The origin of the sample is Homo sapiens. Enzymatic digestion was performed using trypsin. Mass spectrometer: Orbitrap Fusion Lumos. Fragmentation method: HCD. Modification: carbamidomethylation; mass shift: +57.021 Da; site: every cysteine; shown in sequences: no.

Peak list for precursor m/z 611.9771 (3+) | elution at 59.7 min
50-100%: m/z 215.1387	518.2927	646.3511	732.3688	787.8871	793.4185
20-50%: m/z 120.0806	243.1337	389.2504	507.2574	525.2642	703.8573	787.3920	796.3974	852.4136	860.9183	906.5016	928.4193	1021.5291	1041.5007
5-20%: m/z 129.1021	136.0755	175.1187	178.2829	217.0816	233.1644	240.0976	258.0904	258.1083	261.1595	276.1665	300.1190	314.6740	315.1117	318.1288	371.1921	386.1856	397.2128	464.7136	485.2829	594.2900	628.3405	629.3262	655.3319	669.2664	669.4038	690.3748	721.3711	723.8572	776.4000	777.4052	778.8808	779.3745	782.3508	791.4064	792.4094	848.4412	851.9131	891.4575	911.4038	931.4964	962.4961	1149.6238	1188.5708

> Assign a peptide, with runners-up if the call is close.
1) LEQGPCKDLFQELTR, 99%

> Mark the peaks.
immonium F	120.08
y1	175.12
a2	215.14
int LF-CO	233.16
int EQ-H2O	240.10
b2	243.13
int PC	258.09
int EQ	258.11
int LF	261.16
y2	276.17
y5-H2O(2+)	314.67
int GPC	315.11
b3	371.19
int PCK	386.19
y3	389.25
y6(2+)	397.21
b8(2+)	464.71
b5-H2O	507.26
y4	518.29
b5	525.26
y5-H2O	628.34
y5-NH3	629.33
y5	646.35
y10(2+)	655.33
y11(2+)	703.86
y12-NH3(2+)	723.86
y12(2+)	732.37
y6-NH3	776.40
y13-H2O(2+)	787.39
y13-NH3(2+)	787.89
y6	793.42
y13(2+)	796.40
y14-H2O(2+)	851.91
y14-NH3(2+)	852.41
y14(2+)	860.92
y7	906.50
b8	928.42
y8	1021.53
b9	1041.50
y9	1149.62
b10	1188.57